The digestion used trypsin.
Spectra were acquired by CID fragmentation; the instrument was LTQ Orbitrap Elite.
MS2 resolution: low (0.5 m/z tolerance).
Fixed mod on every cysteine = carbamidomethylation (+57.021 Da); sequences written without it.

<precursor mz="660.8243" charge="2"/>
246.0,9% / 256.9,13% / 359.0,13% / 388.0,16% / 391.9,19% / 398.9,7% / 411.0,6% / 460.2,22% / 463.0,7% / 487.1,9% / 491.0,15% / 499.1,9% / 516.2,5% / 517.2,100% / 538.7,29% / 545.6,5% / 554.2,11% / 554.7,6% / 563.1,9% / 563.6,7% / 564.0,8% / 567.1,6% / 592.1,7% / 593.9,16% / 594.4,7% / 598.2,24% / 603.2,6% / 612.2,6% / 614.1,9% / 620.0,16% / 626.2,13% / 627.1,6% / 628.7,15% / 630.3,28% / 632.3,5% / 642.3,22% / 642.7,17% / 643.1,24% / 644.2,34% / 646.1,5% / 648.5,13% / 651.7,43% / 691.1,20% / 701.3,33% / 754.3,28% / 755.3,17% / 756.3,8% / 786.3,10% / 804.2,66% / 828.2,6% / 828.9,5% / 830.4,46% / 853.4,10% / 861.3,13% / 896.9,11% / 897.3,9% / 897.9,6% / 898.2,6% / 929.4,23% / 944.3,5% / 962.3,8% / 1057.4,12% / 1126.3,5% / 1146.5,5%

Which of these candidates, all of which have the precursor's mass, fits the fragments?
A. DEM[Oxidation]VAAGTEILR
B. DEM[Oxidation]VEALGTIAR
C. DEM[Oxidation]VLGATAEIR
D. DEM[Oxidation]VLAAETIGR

Final answer: B, DEM[Oxidation]VEALGTIAR. Counting the matched b and y ions gives 7 for A, 18 for B, 8 for C and 9 for D.

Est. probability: 99%
Annotated peaks:
ion	m/z
y2	246.0
y3	359.0
b3	391.9
y4	460.2
a4	463.0
b4	491.0
y5-H2O	499.1
y5	517.2
y10^2	538.7
a5	592.1
y11^2	603.2
y6-H2O	612.2
b5	620.0
y6	630.3
parent-H2O^2	651.7
b6	691.1
y7	701.3
b7-H2O	786.3
b7	804.2
y8	830.4
b8	861.3
y9	929.4
b9-H2O	944.3
b9	962.3
b10-H2O	1057.4
b11	1146.5